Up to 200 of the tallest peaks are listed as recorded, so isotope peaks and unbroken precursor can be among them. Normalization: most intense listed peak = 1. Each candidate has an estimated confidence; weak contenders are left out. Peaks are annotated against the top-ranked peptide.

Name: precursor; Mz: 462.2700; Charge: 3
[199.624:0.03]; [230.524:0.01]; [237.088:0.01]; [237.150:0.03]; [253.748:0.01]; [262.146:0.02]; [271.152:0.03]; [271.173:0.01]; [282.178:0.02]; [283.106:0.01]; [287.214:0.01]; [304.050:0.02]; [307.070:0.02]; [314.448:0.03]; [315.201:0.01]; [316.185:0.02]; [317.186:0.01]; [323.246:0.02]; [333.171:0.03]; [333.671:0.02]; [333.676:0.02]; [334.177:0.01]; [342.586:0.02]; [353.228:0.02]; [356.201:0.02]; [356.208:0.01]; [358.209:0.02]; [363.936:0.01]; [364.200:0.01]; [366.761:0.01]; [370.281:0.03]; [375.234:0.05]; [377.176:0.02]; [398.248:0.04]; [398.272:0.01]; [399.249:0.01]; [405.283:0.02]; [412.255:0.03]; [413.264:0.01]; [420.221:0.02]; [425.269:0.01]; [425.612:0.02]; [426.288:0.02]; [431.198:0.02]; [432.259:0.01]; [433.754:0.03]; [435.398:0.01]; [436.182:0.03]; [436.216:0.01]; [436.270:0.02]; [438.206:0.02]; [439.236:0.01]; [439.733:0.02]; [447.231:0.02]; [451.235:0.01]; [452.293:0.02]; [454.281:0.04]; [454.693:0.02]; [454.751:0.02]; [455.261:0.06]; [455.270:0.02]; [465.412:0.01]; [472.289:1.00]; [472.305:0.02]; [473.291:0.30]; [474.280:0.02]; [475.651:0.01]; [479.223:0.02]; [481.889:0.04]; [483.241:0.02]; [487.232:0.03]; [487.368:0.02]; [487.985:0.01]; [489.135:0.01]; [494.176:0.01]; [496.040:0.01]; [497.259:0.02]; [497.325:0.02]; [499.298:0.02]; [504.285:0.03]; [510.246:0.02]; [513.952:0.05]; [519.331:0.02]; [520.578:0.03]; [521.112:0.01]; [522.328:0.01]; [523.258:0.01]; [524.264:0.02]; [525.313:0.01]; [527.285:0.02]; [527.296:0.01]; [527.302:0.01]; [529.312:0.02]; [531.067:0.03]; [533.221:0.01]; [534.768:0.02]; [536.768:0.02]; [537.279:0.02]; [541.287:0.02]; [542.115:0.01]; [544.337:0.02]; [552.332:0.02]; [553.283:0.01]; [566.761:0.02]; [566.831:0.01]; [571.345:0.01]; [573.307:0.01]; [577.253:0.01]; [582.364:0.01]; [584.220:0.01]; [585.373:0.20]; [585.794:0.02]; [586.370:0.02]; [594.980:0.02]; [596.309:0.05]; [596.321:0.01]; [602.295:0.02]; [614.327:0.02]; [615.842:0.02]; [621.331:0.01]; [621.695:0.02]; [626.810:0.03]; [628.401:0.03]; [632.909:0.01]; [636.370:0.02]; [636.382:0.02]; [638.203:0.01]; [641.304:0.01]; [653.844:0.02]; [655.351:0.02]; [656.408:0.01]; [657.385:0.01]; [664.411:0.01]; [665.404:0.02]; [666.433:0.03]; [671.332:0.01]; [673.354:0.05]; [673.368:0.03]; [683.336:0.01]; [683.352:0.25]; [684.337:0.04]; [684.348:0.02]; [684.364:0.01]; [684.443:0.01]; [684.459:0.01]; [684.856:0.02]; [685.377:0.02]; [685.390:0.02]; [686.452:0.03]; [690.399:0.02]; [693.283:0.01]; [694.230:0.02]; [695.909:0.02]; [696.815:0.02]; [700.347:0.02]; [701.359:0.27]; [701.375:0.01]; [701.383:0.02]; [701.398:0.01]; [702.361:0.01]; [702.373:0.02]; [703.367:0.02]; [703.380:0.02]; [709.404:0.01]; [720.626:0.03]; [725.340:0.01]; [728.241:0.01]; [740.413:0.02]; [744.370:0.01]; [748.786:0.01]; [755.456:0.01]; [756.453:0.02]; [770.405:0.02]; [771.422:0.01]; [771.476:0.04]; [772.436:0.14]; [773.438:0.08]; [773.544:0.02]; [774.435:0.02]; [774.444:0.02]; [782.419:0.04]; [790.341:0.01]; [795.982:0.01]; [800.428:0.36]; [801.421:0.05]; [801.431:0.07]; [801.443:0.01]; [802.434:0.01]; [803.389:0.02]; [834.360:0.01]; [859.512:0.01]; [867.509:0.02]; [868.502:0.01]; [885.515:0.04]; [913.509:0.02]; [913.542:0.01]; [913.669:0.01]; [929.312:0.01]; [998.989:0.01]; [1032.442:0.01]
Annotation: 472.289 = y4, 800.428 = b7, 473.291 = y4 13C, 701.359 = b6, 683.352 = b6-H2O, 585.373 = y5, 772.436 = a7, 773.438 = a7 13C, 801.431 = b7 13C, 455.261 = y4-NH3, 596.309 = b5-H2O, 375.234 = y3, 771.476 = y7, 398.248 = b3, 782.419 = b7-H2O, 885.515 = a8, 454.281 = y4-H2O, 684.337 = b6-NH3, 666.433 = y6-H2O, 673.368 = a6, 527.285 = b4, 614.327 = b5, 262.146 = y2, 774.435 = a7 13C2, 774.444 = a7 13C2, 358.209 = y3-NH3, 499.298 = a4, 913.509 = b8, 802.434 = b7 13C2, 684.443 = y6, 399.249 = b3 13C
Top candidate: RLQESSVIPLSR
Reliability: 99%
Elemental formula: C59H105N19O19 | Share of listed intensity explained: 53% | Backbone bonds with an ion: 8 of 11 | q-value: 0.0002 | From protein: 8-oxo-dGDP phosphatase NUDT18 (Nudt18, Q3U2V3) | Position in protein: 312-323 | Neutral mass: 1383.788 Da

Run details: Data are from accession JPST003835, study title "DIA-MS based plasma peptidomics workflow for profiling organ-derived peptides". Organism of origin: Mus musculus. Sample conditions: material: cerebellum; extract: endogenous peptide extract. The peptides were not produced by a protease digestion step. Measured on timsTOF HT.